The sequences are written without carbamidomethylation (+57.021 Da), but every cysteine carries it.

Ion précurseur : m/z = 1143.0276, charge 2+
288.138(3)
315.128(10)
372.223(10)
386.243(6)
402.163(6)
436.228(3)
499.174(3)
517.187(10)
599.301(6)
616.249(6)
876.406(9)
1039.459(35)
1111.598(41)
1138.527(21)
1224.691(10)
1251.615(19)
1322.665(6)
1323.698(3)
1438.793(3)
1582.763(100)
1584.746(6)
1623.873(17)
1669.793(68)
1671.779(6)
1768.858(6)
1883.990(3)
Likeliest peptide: DAQSDVSPYALVYNYYFNR
Probability: 0.99
Elemental formula: C105H145N25O33; Error: -1.3 ppm; Bonds covered: 10 of 18; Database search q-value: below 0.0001; Protein match: LPS-assembly protein LptD (lptD, A5VXJ8); Protein's organism: Pseudomonas putida; Neutral mass: 2284.041 Da; Residues whose order the peaks leave open: D1-Q3, P8-A10, N14-Y16, F17-R19
Annotated peaks:
315.128	b3+
402.163	b4+
436.228	y3+
499.174	b5-H2O+
517.187	b5+
616.249	b6+
876.406	y6+
1039.459	y7+
1138.527	y8+
1251.615	y9+
1582.763	y12+
1669.793	y13+
1768.858	y14+

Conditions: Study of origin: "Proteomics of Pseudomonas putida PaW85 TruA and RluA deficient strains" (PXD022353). The sample material stems from Pseudomonas putida KT2440. The sample: strain: PaW85 (KT2440 isogenic); material: whole cells; genotype: truA deletion; medium: M9 glucose + casamino acids; time: mid-log phase. Digested with trypsin. Instrument used: LTQ Orbitrap XL.